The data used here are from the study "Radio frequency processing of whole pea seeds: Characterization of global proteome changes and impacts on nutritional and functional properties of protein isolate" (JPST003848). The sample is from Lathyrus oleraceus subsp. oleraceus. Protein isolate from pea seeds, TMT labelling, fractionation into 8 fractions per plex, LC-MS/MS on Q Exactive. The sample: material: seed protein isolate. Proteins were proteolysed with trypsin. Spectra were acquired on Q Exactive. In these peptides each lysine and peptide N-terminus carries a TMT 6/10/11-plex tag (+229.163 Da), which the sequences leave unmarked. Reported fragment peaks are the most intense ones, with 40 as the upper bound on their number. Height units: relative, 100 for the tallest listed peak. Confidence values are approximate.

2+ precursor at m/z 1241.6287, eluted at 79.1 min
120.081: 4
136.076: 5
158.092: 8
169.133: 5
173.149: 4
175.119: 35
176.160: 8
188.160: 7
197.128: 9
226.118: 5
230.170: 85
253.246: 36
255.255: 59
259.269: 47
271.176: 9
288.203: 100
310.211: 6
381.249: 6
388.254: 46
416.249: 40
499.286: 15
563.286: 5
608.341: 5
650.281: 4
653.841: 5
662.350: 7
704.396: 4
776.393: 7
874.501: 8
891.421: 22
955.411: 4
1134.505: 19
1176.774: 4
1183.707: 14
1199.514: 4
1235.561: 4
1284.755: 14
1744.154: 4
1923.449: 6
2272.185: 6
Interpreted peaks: y1 +R (175.119); y2 +I (288.203); y6 (704.396); y8 +AV (874.501); y11 +PVI (1183.707); y12 +T (1284.755); b1 +W (416.249); b2 +M[Oxidation] (563.286); b5 +YND (955.411); y1-NH3 (158.092); y2-NH3 (271.176); b2-CH4SO (499.286); b3-CH4SO (662.350); b4-CH4SO (776.393); b5-CH4SO (891.421); b7-CH4SO (1134.505); b8-CH4SO (1235.561); a1 (388.254); internal PV-CO (169.133); internal PV (197.128); internal PVI (310.211); internal PVIA (381.249); Y immonium (136.076); cleaved tag (230.170)
Assignment: WM[Oxidation]YNDQDTPVIAVSLTDIR
Confidence in the match: very strong
Molecular formula: C107[13C]4H173N26[15N]O35S; Monoisotopic mass: 2481.2413 Da; Intensity explained: 69%; Bond coverage: 9 of 18; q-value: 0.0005; Precursor neutral mass: 2481.243 Da; Order not fixed by the main ion series: Y3-D5, Q6-D7, P9-I11, A12-V13, S14-D17